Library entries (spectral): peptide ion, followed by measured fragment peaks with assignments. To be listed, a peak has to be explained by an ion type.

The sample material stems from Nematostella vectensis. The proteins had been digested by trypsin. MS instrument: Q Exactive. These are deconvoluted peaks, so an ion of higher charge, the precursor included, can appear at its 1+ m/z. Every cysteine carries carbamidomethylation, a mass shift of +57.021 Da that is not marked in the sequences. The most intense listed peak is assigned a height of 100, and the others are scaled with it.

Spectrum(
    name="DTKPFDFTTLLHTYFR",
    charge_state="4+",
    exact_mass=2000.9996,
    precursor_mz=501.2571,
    ions=[(175.119, 25.4, "y1"), (187.144, 16.3, "internal-TL-CO"), (189.087, 16.0, "a2"), (215.139, 7.6, "internal-TL"), (217.082, 10.1, "b2"), (360.155, 36.9, "internal-PFD"), (362.181, 40.6, "y5²⁺"), (409.718, 8.6, "y6-H2O²⁺"), (418.725, 14.5, "y6²⁺"), (485.253, 9.8, "y3"), (488.250, 9.4, "internal-KPFD"), (567.307, 9.5, "y9-H2O²⁺"), (576.315, 31.6, "y9²⁺"), (586.297, 71.9, "y4"), (686.316, 7.3, "b6-H2O"), (704.329, 51.1, "b6"), (705.343, 38.9, "y5-H2O"), (723.356, 100.0, "y5"), (836.432, 43.6, "y6"), (949.525, 17.8, "y7"), (1050.573, 32.3, "y8")]
)
Confidence: very high, 99%

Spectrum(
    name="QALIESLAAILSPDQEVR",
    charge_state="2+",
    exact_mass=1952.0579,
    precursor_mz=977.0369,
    ions=[(175.119, 13.3, "y1"), (185.129, 7.4, "internal-AL"), (200.103, 17.4, "b2"), (201.124, 8.5, "internal-SL"), (215.139, 6.0, "internal-IE-CO"), (243.132, 9.4, "internal-IE"), (274.187, 10.3, "y2"), (295.175, 6.7, "b3-H2O"), (296.159, 7.6, "b3-NH3"), (313.187, 49.0, "b3"), (409.245, 13.6, "b4-NH3"), (426.271, 6.0, "b4"), (531.290, 28.5, "y4"), (538.292, 8.2, "b5-NH3"), (624.333, 6.9, "b6-H2O"), (737.416, 9.1, "b7-H2O"), (743.367, 58.5, "y6"), (808.453, 6.5, "b8-H2O"), (809.441, 9.9, "b8-NH3"), (830.400, 92.3, "y7"), (897.508, 14.8, "b9"), (943.484, 100.0, "y8"), (1056.568, 53.2, "y9"), (1127.604, 74.8, "y10"), (1198.643, 85.9, "y11"), (1311.716, 18.7, "y12"), (1398.758, 30.8, "y13"), (1527.807, 26.8, "y14"), (1640.893, 7.2, "y15")]
)
Confidence: very high, 99%

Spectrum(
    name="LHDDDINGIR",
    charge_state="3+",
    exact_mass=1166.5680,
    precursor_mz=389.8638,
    ions=[(86.097, 100.0, "immonium L/I"), (87.056, 9.8, "immonium N"), (110.071, 21.7, "immonium H"), (158.092, 5.7, "y1-NH3"), (175.119, 28.7, "y1"), (223.156, 2.2, "a2"), (251.150, 28.2, "b2"), (288.202, 6.0, "y2"), (345.223, 24.0, "y3"), (442.241, 32.4, "y4-NH3"), (459.267, 38.2, "y4"), (481.204, 6.4, "b4"), (483.147, 11.0, "internal-HDDD"), (568.238, 1.8, "a5"), (596.231, 45.5, "b5"), (709.313, 2.3, "b6")]
)
Confidence: very high, 99%

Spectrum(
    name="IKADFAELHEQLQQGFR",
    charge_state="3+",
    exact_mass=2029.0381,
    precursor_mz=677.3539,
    ions=[(175.119, 4.1, "y1"), (225.159, 1.6, "b2-NH3"), (242.186, 7.9, "b2"), (251.150, 2.7, "internal-LH"), (313.224, 2.8, "b3"), (315.165, 1.7, "b6-NH3²⁺"), (334.139, 4.8, "internal-ADF"), (348.154, 2.1, "internal-FAE"), (379.209, 5.0, "y3"), (405.176, 3.1, "internal-ADFA"), (428.250, 1.9, "b4"), (463.180, 1.5, "internal-DFAE"), (490.236, 2.0, "y4-NH3"), (507.267, 4.8, "y4"), (635.324, 10.1, "y5"), (692.855, 2.3, "y11²⁺"), (748.409, 10.1, "y6"), (775.399, 4.5, "b7"), (876.468, 17.1, "y7"), (885.932, 3.1, "y15-H2O²⁺"), (888.479, 1.5, "b8"), (987.494, 2.4, "y8-H2O"), (1005.509, 29.0, "y8"), (1125.542, 1.5, "y9-NH3"), (1142.568, 42.9, "y9"), (1255.651, 23.6, "y10"), (1366.688, 2.0, "y11-H2O"), (1384.700, 4.1, "y11"), (1455.732, 10.1, "y12"), (1585.770, 2.3, "y13-NH3"), (1602.800, 23.9, "y13"), (1717.830, 24.1, "y14"), (1771.843, 9.9, "y15-NH3"), (1788.863, 100.0, "y15"), (1899.937, 10.9, "y16-NH3"), (1916.959, 54.8, "y16"), (2030.042, 20.6, "parent")]
)
Confidence: very high, 99%

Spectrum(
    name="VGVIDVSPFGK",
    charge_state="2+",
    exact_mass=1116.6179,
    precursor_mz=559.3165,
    ions=[(84.081, 9.2, "immonium K-NH3"), (86.097, 100.0, "immonium L/I"), (120.081, 50.6, "immonium F"), (129.102, 27.7, "a2"), (130.086, 5.1, "y1-NH3"), (147.113, 7.3, "y1"), (157.097, 20.0, "b2"), (185.165, 13.4, "internal-VI-CO"), (186.124, 6.2, "y2-H2O"), (201.123, 4.6, "internal-ID-CO"), (204.135, 9.1, "y2"), (213.159, 7.8, "internal-VI"), (229.117, 4.8, "internal-ID"), (245.129, 4.8, "internal-PF"), (256.166, 27.1, "b3"), (430.244, 3.6, "y4-H2O"), (448.256, 31.4, "y4"), (535.289, 12.1, "y5"), (634.353, 21.2, "y6"), (749.381, 41.6, "y7"), (862.465, 32.4, "y8"), (1018.550, 11.2, "y10")]
)
Confidence: very high, 99%

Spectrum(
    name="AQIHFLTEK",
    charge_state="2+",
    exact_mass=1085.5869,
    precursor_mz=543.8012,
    ions=[(84.045, 17.4, "immonium E-H2O"), (84.081, 56.7, "immonium K-NH3"), (86.097, 63.2, "immonium L/I"), (101.071, 12.6, "immonium Q"), (102.056, 8.9, "immonium E"), (110.072, 30.3, "immonium H"), (120.081, 26.7, "immonium F"), (129.102, 100.0, "y1-H2O"), (130.086, 40.4, "y1-NH3"), (147.113, 61.7, "y1"), (183.077, 16.7, "b2-NH3"), (200.103, 64.7, "b2"), (258.144, 8.3, "y2-H2O"), (377.204, 8.8, "y3"), (398.219, 7.3, "internal-IHF"), (450.246, 6.7, "b4"), (637.354, 17.1, "y5"), (774.414, 10.8, "y6"), (887.498, 28.9, "y7"), (998.535, 8.4, "y8-NH3")]
)
Confidence: very high, 99%